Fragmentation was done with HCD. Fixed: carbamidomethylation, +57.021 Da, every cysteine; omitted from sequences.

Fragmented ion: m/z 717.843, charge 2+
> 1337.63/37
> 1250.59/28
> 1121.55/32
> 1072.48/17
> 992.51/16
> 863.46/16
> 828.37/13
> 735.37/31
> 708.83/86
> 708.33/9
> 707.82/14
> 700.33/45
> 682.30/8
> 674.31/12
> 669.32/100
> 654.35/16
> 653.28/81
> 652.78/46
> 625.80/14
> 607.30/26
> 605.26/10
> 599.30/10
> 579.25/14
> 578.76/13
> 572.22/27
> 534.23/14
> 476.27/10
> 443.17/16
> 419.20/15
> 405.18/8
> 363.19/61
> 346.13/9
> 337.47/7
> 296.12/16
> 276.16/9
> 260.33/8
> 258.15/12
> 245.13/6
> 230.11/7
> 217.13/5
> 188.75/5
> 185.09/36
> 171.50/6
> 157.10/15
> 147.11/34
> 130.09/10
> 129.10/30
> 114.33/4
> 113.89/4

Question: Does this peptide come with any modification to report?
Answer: No, nothing to report.

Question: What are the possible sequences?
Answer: PSEEEKQMLSEK
ID confidence: 99%
Other candidates: n/a

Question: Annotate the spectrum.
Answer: 129.10 -> y1-H2O | 130.09 -> y1-NH3 | 147.11 -> y1 | 157.10 -> a2 | 185.09 -> b2 | 258.15 -> y2-H2O | 276.16 -> y2 | 296.12 -> b3-H2O | 346.13 -> SEE internal | 363.19 -> y3 | 443.17 -> b4 | 476.27 -> y4 | 572.22 -> b5 | 607.30 -> y5 | 625.80 -> y10²⁺ | 669.32 -> y11²⁺ | 682.30 -> b6-H2O | 708.83 -> prec-H2O²⁺ | 735.37 -> y6 | 828.37 -> b7 | 863.46 -> y7 | 992.51 -> y8 | 1072.48 -> b9 | 1121.55 -> y9 | 1250.59 -> y10 | 1337.63 -> y11

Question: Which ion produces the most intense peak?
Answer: m/z: 669.32 | Ion: y11²⁺ | Description: the last 11 residues (SEEEKQMLSEK), charge 2+

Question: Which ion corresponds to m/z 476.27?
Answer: Ion: y4. m/z: 476.27. Corresponds to the last 4 residues (LSEK), charge 1+.